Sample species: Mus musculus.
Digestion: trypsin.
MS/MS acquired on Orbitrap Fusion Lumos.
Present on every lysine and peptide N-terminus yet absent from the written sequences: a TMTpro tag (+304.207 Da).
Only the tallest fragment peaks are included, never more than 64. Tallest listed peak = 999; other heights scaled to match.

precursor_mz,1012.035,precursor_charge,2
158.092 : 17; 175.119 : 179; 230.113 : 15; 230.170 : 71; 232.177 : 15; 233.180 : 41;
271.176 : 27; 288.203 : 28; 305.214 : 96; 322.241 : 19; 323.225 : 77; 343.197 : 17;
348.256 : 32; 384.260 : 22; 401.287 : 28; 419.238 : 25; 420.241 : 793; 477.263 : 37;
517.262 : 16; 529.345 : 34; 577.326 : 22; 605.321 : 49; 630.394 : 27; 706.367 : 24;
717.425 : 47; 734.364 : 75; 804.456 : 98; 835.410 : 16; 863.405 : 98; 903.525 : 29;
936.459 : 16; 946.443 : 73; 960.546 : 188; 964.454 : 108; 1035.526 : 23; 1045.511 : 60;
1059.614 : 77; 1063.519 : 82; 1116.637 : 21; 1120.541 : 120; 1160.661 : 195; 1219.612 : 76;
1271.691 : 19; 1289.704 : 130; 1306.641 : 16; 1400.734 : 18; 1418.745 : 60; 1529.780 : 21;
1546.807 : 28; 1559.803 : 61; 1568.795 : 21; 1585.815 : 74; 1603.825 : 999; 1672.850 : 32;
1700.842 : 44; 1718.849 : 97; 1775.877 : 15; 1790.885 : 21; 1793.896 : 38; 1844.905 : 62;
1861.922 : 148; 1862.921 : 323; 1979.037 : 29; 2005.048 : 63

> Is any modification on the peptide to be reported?
Yes. On the peptide: deamidation on N1.

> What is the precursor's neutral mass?
Result 2022.055 Da; calc: (m/z − 1.00728) × 2.

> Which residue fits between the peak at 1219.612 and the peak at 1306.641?
The spacing comes out at 87.029. That corresponds to serine (S), residue mass 87.032.

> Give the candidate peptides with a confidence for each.
- N(+0.98)GQEETVGVSSTQLIR | firm, 99%

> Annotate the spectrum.
175.119,y1 +R
288.203,y2 +I
401.287,y3 +L
529.345,y4 +Q
630.394,y5 +T
717.425,y6 +S
804.456,y7 +S
903.525,y8 +V
960.546,y9 +G
1059.614,y10 +V
1160.661,y11 +T
1289.704,y12 +E
1418.745,y13 +E
1546.807,y14 +Q
1603.825,y15 +G
420.241,b1 +N(+0.98)
477.263,b2 +G
605.321,b3 +Q
734.364,b4 +E
863.405,b5 +E
964.454,b6 +T
1063.519,b7 +V
1120.541,b8 +G
1219.612,b9 +V
1306.641,b10 +S
158.092,y1-NH3
271.176,y2-NH3
384.260,y3-NH3
1271.691,y12-H2O
1400.734,y13-H2O
1529.780,y14-NH3
1585.815,y15-H2O
946.443,b6-H2O
1045.511,b7-H2O
1718.849,b14-NH3
577.326,a3
706.367,a4
835.410,a5
936.459,a6
1035.526,a7
230.113,int TQ
343.197,int TQL
305.214,intact tag

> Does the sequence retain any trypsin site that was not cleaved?
No, none.